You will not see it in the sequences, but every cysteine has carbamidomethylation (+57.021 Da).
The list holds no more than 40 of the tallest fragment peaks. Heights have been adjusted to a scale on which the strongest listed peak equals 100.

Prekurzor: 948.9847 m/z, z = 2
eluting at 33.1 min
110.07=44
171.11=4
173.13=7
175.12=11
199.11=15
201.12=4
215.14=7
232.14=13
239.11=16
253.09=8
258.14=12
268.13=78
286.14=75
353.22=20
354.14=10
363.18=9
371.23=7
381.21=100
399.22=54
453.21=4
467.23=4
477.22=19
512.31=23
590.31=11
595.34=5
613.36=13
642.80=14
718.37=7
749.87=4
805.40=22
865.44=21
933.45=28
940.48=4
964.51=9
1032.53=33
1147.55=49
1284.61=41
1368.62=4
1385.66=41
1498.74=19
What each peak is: 175.12 y1, 232.14 y2, 363.18 y3, 477.22 y4, 590.31 y5, 718.37 y6, 805.40 y7, 933.45 y8, 467.23 y8^2, 1032.53 y9, 1147.55 y10, 1284.61 y11, 642.80 y11^2, 1385.66 y12, 1498.74 y13, 749.87 y13^2, 199.11 b2, 286.14 b3, 399.22 b4, 512.31 b5, 613.36 b6, 865.44 b8, 964.51 b9, 1368.62 y12-17, 268.13 b3-18, 381.21 b4-18, 595.34 b6-18, 171.11 a2, 258.14 a3, 371.23 a4, 940.48 prec-17^2, 173.13 LS-28 internal, 201.12 LS internal, 215.14 LT internal, 239.11 TH internal, 253.09 HD internal, 354.14 THD internal, 453.21 THDV internal, 110.07 imm H
Ranking: {"[Formyl]-GLSILTHDVQSQLNMGR": "high, 85%", "other": "very low, 15%"}
Mods: formylation on the N-terminus; Elemental formula: C79H133N25O27S; Share of listed intensity explained: 98%; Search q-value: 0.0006; Source protein: Talin rod domain-containing protein 1 (TLNRD1, Q9H1K6); Protein positions: 88-104; Species: Homo sapiens; Measured neutral mass: 1895.955 Da

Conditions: Sampled organism(s): Homo sapiens. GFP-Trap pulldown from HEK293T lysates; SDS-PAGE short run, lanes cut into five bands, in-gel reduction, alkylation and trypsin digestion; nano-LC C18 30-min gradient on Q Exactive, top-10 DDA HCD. Recorded for this sample: strain: HEK293T; material: cell lysate; genotype: transient expression of GFP-TLNRD1; treatment: GFP-TLNRD1 bait; medium: DMEM with 10% fetal bovine serum; extract: GFP-Trap pulldown. Enzyme: trypsin. Spectra were recorded on Orbitrap Fusion Lumos using HCD fragmentation.